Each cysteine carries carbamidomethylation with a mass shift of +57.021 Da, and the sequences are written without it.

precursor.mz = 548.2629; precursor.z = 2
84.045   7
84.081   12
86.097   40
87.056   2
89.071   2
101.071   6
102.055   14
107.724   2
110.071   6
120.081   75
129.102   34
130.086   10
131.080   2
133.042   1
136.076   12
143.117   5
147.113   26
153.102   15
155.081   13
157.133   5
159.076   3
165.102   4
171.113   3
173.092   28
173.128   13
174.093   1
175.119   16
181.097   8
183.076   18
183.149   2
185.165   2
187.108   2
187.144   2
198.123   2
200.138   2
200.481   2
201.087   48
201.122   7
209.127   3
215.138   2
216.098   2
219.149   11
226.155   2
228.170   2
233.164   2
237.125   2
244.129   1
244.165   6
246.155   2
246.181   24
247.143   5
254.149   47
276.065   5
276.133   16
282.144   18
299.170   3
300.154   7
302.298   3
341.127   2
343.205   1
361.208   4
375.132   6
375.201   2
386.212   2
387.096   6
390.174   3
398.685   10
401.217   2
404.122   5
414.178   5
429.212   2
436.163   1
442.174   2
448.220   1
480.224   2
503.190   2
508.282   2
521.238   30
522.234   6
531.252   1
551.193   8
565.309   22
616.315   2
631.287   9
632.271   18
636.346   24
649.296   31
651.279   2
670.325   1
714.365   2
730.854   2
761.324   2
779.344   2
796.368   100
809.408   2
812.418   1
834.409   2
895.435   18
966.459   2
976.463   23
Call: EAVFQCDVK (confidence 0.99)
Mods: only the fixed ones
Elemental formula: C47H74N12O16S
Monoisotopic mass: 1094.5066 Da
What each peak is: y6 (796.37); F immonium (120.08); b2 (201.09); y1-H2O (129.10); y5 (649.30); y4 (521.24); a2 (173.09); y1 (147.11); y2 (246.18); b2-H2O (183.08); b3-H2O (282.14); y5-NH3 (632.27); y7 (895.44); int FQ (276.13); a1 (102.06); K-NH3 immonium (84.08); int VF-CO (219.15); y1-NH3 (130.09); y6++ (398.69); y5-H2O (631.29); int FQCD (551.19); E-H2O immonium (84.05); b3 (300.15); Q immonium (101.07); int CDV (375.13); int VF (247.14); int AV-CO (143.12); int QCD (404.12); int CD (276.07); y3 (361.21); y6-NH3++ (390.17); int AV (171.11); b4-H2O (429.21); y2-H2O (228.17); int QCDV (503.19); y6-NH3 (779.34); int VFQ (375.20); int FQC (436.16); a2 iso1 (174.09); C(cam) immonium (133.04); y7++ (448.22)

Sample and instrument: Proteolytic enzyme: trypsin.